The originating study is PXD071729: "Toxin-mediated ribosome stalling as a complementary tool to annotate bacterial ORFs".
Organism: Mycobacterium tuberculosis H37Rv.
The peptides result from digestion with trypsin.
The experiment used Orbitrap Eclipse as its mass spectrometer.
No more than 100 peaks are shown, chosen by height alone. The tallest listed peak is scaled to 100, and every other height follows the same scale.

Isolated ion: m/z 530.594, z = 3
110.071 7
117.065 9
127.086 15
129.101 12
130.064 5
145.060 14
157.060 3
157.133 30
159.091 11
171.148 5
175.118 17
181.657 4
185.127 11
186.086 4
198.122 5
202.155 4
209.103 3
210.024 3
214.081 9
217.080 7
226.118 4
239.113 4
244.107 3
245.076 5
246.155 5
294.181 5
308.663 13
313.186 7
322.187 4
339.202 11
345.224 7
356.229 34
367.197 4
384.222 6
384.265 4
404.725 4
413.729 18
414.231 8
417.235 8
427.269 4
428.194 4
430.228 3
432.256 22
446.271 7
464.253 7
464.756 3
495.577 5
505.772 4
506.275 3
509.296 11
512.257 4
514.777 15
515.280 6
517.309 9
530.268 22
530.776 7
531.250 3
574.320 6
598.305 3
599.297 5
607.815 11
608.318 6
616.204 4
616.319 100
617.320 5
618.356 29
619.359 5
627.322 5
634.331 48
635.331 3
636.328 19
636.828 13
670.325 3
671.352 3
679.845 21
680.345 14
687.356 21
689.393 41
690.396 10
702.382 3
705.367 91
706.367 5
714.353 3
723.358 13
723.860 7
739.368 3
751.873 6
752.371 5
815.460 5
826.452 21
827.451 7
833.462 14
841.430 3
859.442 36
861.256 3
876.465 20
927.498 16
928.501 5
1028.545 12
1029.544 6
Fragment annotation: y1 175.118; y2 246.155; y3 345.224; y4 446.271; y5 517.309; y6 618.356; y7 689.393; y8 826.452; y8++ 413.729; y9 927.498; y9++ 464.253; y10 1028.545; y10++ 514.777; y11++ 607.815; y12++ 636.328; y13++ 679.845; y14++ 723.358; y15++ 751.873; b2 145.060; y8-H2O++ 404.725; y10-H2O++ 505.772; y11-NH3++ 599.297; y12-H2O++ 627.322; y14-H2O++ 714.353; b3-H2O 214.081; a2 117.065; immonium H 110.071; immonium W 159.091; y8++ isotope 414.231; y9++ isotope 464.756; y10-H2O++ isotope 506.275; y10++ isotope 515.280; y11++ isotope 608.318; y6 isotope 619.359; y12++ isotope 636.828; y13++ isotope 680.345; y7 isotope 690.396; y14++ isotope 723.860; y15++ isotope 752.371; y8 isotope 827.451; y9 isotope 928.501; y10 isotope 1029.544
Interpretation: SGSSGWTTHATATVAR (confidence 99%)
Modifications: none
Theoretical neutral mass: 1588.7594 Da
Cleavages seen: 15 of 15
Organism: Mycobacterium tuberculosis
Measured neutral mass: 1588.760 Da
Order not fixed by the main ion series: none